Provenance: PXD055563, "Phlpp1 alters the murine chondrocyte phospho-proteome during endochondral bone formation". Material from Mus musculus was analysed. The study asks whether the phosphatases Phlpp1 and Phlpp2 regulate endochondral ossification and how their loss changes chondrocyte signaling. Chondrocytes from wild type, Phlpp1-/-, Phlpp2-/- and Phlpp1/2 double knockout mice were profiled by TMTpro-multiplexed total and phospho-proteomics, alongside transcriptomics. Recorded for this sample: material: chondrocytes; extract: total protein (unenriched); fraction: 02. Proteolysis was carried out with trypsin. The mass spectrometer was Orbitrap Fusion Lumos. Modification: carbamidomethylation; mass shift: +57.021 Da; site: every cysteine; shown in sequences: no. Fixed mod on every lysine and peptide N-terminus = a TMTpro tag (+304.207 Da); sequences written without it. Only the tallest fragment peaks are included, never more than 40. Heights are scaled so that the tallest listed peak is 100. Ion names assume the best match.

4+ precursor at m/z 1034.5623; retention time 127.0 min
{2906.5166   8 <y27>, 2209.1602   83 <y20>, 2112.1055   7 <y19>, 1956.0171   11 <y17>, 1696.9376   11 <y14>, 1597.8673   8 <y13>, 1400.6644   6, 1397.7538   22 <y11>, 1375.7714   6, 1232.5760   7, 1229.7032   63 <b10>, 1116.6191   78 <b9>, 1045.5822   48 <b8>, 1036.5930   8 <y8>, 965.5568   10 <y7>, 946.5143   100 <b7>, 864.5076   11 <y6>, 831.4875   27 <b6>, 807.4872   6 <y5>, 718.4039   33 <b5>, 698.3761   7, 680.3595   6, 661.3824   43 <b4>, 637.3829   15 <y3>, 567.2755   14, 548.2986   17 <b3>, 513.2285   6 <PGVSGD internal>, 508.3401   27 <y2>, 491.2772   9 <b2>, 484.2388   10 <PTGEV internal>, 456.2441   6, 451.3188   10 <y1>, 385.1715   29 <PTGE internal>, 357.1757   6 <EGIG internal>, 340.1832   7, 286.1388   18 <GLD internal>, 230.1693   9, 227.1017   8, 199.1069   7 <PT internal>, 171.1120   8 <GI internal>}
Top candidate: GEGIGLDVALPTGEVTLPGVSGDVSLPEIATGGLEGK, carrying a sodium ion in place of a proton (+21.982 Da) at an undetermined site - 90%
Protein match: AHNAK nucleoprotein (Ahnak, E9Q616); Position in protein: 452-488; Organism: Mus musculus